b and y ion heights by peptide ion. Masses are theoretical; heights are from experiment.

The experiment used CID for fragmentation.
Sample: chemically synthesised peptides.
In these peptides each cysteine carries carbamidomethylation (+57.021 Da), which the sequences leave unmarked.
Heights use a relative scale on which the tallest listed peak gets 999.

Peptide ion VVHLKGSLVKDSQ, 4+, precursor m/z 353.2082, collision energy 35
[147.076,40] = y1
[199.144,20] = b2
[278.845,80] = b8³⁺
[288.653,40] = y5²⁺
[311.868,619] = b9³⁺
[336.203,40] = b3
[392.908,120] = b11³⁺
[404.563,40] = y11³⁺
[417.763,999] = b8²⁺
[421.919,859] = b12³⁺
[437.586,80] = y12³⁺
[449.287,40] = b4
[467.298,180] = b9²⁺
[477.230,480] = y4
[588.859,20] = b11²⁺

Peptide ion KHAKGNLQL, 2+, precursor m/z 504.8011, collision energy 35
[266.161,20] = b2
[337.198,20] = b3
[375.224,60] = b7²⁺
[439.254,250] = b8²⁺
[440.754,999] = y8²⁺
[465.293,40] = b4
[487.287,120] = y4
[544.309,10] = y5
[672.404,20] = y6
[743.441,90] = y7
[749.442,50] = b7
[880.500,130] = y8

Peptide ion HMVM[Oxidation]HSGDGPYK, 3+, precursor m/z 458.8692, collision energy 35
[147.113,118] = y1
[269.107,411] = b2
[326.638,764] = b5²⁺
[368.175,118] = b3
[370.154,999] = b6²⁺
[398.665,59] = b7²⁺
[407.229,59] = y3
[430.698,176] = y8²⁺
[464.250,529] = y4
[484.689,235] = b9²⁺
[504.216,118] = y9²⁺
[515.211,294] = b4
[533.216,235] = b10²⁺
[553.750,353] = y10²⁺
[579.277,118] = y5
[614.747,470] = b11²⁺
[619.271,529] = y11²⁺
[636.299,764] = y6
[652.269,118] = b5
[723.331,764] = y7
[860.390,59] = y8

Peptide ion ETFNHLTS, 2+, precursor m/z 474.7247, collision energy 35
[207.098,281] = y2
[231.098,62] = b2
[359.680,125] = y6²⁺
[378.166,31] = b3
[422.203,749] = b7²⁺
[457.241,999] = y4
[571.283,187] = y5
[629.268,31] = b5
[718.352,281] = y6
[742.352,187] = b6
[819.400,31] = y7
[843.400,281] = b7

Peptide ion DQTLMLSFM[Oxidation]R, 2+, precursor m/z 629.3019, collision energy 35
[244.093,176] = b2
[322.154,103] = y2
[345.140,132] = b3
[457.235,147] = y7²⁺
[458.225,220] = b4
[469.223,353] = y3
[507.759,73] = y8²⁺
[556.255,999] = y4
[571.788,220] = y9²⁺
[589.265,411] = b5
[669.339,646] = y5
[702.349,543] = b6
[789.381,162] = b7
[800.379,867] = y6
[913.463,235] = y7
[936.450,29] = b8
[1014.511,426] = y8
[1083.485,88] = b9

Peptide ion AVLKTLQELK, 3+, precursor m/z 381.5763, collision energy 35
[171.113,110] = b2
[260.197,20] = y2
[284.197,10] = b3
[430.266,50] = y7²⁺
[442.266,20] = b8²⁺
[486.808,999] = y8²⁺
[498.808,10] = b9²⁺
[517.298,10] = y4
[536.342,50] = y9²⁺

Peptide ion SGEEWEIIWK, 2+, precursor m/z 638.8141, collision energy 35
[274.103,140] = b3
[333.192,749] = y2
[403.146,300] = b4
[437.745,20] = y6²⁺
[446.276,739] = y3
[502.266,10] = y7²⁺
[559.360,460] = y4
[566.787,160] = y8²⁺
[589.225,270] = b5
[595.298,50] = y9²⁺
[688.403,679] = y5
[718.268,230] = b6
[831.352,569] = b7
[874.482,999] = y6
[944.436,769] = b8
[1003.525,559] = y7
[1130.515,400] = b9
[1132.567,60] = y8

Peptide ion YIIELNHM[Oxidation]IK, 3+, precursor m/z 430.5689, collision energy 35
[277.155,100] = b2
[386.213,10] = y6²⁺
[442.237,10] = b7²⁺
[450.734,30] = y7²⁺
[507.276,999] = y8²⁺
[563.818,80] = y9²⁺

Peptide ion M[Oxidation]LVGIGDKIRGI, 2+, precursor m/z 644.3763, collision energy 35
[261.127,217] = b2
[345.224,130] = y3
[360.195,391] = b3
[417.217,87] = b4
[458.309,174] = y4
[464.782,217] = y9²⁺
[514.317,652] = y10²⁺
[530.301,130] = b5
[550.318,261] = b10²⁺
[570.859,87] = y11²⁺
[578.829,87] = b11²⁺
[586.404,434] = y5
[701.430,130] = y6
[702.349,130] = b7
[758.452,999] = y7
[871.536,174] = y8
[928.557,999] = y9
[943.528,43] = b9
[1027.626,304] = y10

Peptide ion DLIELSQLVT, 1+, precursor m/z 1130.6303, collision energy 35
[471.245,10] = b4
[547.309,10] = y5
[584.329,20] = b5
[660.393,90] = y6
[671.361,30] = b6
[789.435,60] = y7
[799.420,110] = b7
[902.519,20] = y8
[912.504,490] = b8
[1011.572,999] = b9
[1015.603,10] = y9

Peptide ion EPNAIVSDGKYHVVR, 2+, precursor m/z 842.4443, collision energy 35
[274.187,40] = y2
[373.256,50] = y3
[412.183,20] = b4
[487.264,20] = y8²⁺
[510.315,210] = y4
[525.267,70] = b5
[530.780,20] = y9²⁺
[580.315,80] = y10²⁺
[624.335,60] = b6
[636.857,80] = y11²⁺
[672.375,80] = y12²⁺
[673.378,350] = y5
[705.854,20] = b13²⁺
[711.367,20] = b7
[729.397,170] = y13²⁺
[755.388,10] = b14²⁺
[777.923,699] = y14²⁺
[801.473,80] = y6
[826.394,50] = b8
[858.494,839] = y7
[973.521,220] = y8
[1011.511,30] = b10
[1060.553,999] = y9
[1159.622,929] = y10
[1174.574,40] = b11
[1272.706,150] = y11
[1311.633,30] = b12
[1343.743,40] = y12
[1410.701,20] = b13
[1457.786,20] = y13
[1509.770,70] = b14